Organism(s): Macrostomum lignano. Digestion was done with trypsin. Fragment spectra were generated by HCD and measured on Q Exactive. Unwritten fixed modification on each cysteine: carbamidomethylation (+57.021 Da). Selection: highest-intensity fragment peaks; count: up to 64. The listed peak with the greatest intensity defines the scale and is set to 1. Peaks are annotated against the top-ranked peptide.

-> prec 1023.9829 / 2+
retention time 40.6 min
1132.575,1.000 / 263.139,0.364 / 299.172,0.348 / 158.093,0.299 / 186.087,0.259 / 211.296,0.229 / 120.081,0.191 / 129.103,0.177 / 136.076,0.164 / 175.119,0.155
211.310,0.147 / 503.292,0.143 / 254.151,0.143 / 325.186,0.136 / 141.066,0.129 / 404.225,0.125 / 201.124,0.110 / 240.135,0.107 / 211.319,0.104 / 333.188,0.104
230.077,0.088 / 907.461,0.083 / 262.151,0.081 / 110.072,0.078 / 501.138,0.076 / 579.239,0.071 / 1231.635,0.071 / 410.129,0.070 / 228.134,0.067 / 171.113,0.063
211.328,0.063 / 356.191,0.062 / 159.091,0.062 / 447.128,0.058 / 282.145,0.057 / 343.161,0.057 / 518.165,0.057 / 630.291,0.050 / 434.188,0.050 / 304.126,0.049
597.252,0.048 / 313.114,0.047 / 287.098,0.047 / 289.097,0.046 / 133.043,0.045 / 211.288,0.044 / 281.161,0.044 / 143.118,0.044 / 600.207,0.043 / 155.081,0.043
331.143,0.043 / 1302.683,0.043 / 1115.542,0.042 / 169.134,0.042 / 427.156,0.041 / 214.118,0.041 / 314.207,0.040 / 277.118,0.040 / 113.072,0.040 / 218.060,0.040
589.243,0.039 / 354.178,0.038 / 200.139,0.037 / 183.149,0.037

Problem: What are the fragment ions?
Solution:
175.12 → y1
262.15 → y2
333.19 → y3
404.23 → y4
503.29 → y5
907.46 → y9
1132.58 → y12
1231.64 → y13
1302.68 → y14
186.09 → b2
299.17 → b3
1115.54 → y12-NH3
281.16 → b3-H2O
282.15 → b3-NH3
158.09 → a2
143.12 → int. AV-CO
155.08 → int. PG
171.11 → int. AV
200.14 → int. IN-CO
218.06 → int. GC
228.13 → int. IN
230.08 → int. ND
254.15 → int. VPG
277.12 → int. FE
287.10 → int. NDG
289.10 → int. GCA
325.19 → int. AVPG
331.14 → int. CAV
343.16 → int. IND
354.18 → int. PGAGA
447.13 → int. NDGC
120.08 → immonium F
133.04 → immonium C(cam)

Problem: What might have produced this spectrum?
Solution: NAINDGCAVPGAGAFEVAASR
P(correct): 0.99